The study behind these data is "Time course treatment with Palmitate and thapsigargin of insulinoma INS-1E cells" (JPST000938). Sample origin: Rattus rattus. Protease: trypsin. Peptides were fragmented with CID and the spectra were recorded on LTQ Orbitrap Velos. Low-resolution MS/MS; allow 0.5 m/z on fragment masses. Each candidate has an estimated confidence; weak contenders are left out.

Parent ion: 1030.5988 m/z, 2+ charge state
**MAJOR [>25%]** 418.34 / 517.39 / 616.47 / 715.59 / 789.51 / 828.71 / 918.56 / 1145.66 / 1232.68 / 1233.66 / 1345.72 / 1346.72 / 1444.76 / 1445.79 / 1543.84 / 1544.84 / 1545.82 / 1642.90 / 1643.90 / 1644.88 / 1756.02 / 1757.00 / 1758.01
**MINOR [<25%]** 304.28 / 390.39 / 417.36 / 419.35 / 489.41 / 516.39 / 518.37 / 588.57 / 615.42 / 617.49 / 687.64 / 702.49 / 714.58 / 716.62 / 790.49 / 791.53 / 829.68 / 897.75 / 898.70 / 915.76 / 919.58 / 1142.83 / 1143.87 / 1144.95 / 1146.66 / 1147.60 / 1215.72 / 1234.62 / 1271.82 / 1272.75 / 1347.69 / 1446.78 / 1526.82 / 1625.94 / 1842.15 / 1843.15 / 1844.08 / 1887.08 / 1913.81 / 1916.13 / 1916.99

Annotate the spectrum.
304.28: y(2) +ER | 417.36: y(3) +L | 516.39: y(4) +V | 702.49: y(6) +GE | 789.51: y(7) +S | 918.56: y(8) +E | 1145.66: y(10) +NI | 1232.68: y(11) +S | 1345.72: y(12) +I | 1444.76: y(13) +V | 1543.84: y(14) +V | 1642.90: y(15) +V | 418.34: b(1) +[iTRAQ8plex]-L | 517.39: b(2) +V | 616.47: b(3) +V | 715.59: b(4) +V | 828.71: b(5) +I | 915.76: b(6) +S | 1142.83: b(8) +NI | 1271.82: b(9) +E | 1215.72: y(11)-NH3 | 897.75: b(6)-H2O | 390.39: a(1) | 489.41: a(2) | 588.57: a(3) | 687.64: a(4) | 419.35: b(1) M+1 | 518.37: b(2) M+1 | 617.49: b(3) M+1 | 716.62: b(4) M+1 | 790.49: y(7) M+1 | 829.68: b(5) M+1 | 898.70: b(6)-H2O M+1 | 919.58: y(8) M+1 | 1143.87: b(8) M+1 | 1146.66: y(10) M+1 | 1233.66: y(11) M+1 | 1272.75: b(9) M+1 | 1346.72: y(12) M+1 | 1445.79: y(13) M+1

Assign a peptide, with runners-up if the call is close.
[iTRAQ8plex]-LVVVISNIESGEVLER
Probability correct: 99%

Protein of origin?
Mitotic spindle assembly checkpoint protein MAD2A (Mad2l1, A6KF36, Rattus norvegicus), residues 84 to 99.

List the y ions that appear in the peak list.
y2, y3, y4, y6, y7, y8, y10, y11, y12, y13, y14 and y15.

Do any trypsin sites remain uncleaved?
Count: 0.

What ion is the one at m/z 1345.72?
The annotation at m/z 1345.72 is y(12), which stands for the last 12 residues (ISNIESGEVLER), charge 1+.